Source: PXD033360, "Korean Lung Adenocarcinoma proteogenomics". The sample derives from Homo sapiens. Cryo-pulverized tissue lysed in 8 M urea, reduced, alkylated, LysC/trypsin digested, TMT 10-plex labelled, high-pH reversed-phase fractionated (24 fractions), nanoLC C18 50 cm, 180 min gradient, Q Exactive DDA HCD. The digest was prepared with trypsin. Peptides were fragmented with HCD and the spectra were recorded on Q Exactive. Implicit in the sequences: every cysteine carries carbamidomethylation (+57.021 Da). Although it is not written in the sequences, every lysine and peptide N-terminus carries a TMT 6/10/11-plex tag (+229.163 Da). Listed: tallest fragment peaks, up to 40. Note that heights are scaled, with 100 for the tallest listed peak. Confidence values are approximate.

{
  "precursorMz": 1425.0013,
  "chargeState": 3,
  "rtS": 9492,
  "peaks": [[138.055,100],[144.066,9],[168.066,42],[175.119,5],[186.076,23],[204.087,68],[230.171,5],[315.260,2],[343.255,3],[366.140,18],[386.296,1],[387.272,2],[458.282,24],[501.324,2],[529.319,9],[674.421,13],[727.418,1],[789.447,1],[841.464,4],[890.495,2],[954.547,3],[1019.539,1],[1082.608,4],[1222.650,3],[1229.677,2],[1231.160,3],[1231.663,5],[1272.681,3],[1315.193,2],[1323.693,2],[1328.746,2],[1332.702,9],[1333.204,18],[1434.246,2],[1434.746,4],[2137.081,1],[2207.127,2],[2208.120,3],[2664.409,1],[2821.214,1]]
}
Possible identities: {"LDAPTNLQFVNETDSTVLVR with an N-glycan of about 1810 Da, composition not settled, taking the precursor as the M+2 isotope peak": "probable, 90%"}
Measured neutral mass: 4271.982 Da
Assigned peaks:
  138.06 ox HexNAc fragment
  204.09 ox HexNAc
  168.07 ox HexNAc-2H2O
  458.28 b2
  186.08 ox HexNAc-H2O
  366.14 ox HexHexNAc
  1333.20 Y1 2+ M+1
  674.42 y6
  144.07 ox HexNAc fragment
  1332.70 Y1 2+
  529.32 b3
  230.17 tag ion
  175.12 y1
  1231.66 Y0 2+ M+1
  1434.75 Y2 2+ M+1
  841.46 b6
  1082.61 b8
  343.26 b1
  954.55 b7
  1231.16 Y0 2+
  890.50 y8
  387.27 y3
  1229.68 b9
  1434.25 Y2 2+
  1328.75 b10
  501.32 a3
  315.26 a1
  2664.41 Y1
  789.45 y7
  727.42 b5
  1019.54 y9